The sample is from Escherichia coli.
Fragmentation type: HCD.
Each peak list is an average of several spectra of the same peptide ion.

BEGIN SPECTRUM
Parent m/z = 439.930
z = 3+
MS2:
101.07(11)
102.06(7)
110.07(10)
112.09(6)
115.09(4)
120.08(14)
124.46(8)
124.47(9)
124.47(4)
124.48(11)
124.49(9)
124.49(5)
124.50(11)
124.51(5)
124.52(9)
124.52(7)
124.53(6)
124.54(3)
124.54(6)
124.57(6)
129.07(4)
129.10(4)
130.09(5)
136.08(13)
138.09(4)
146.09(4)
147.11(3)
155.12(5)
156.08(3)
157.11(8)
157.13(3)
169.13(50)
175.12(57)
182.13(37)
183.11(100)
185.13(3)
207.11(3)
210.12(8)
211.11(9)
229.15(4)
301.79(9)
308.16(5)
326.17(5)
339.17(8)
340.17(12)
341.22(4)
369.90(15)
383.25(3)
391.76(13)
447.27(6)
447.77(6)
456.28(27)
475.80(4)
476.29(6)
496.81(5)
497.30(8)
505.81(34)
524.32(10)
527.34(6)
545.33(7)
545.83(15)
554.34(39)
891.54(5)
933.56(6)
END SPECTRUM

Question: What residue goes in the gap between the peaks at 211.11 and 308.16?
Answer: For a gap of 97.05, the match is proline (P), with residue mass 97.05.

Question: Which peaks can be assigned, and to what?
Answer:
| m/z | ion |
|---|---|
| 175.12 | y1 |
| 527.34 | y4 |
| 391.76 | y6²⁺ |
| 456.28 | y7²⁺ |
| 505.81 | y8²⁺ |
| 554.34 | y9²⁺ |
| 369.90 | y9³⁺ |
| 211.11 | b2 |
| 308.16 | b3 |
| 157.11 | y1-H2O |
| 383.25 | y6-NH3²⁺ |
| 447.27 | y7-H2O²⁺ |
| 447.77 | y7-NH3²⁺ |
| 496.81 | y8-H2O²⁺ |
| 497.30 | y8-NH3²⁺ |
| 545.33 | y9-H2O²⁺ |
| 545.83 | y9-NH3²⁺ |
| 183.11 | a2 |
| 326.17 | PVE internal |
| 102.06 | imm(E) |
| 112.09 | imm(R-NH3) |

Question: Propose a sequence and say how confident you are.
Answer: Q(-17.03)VPVEVRPVRR, secure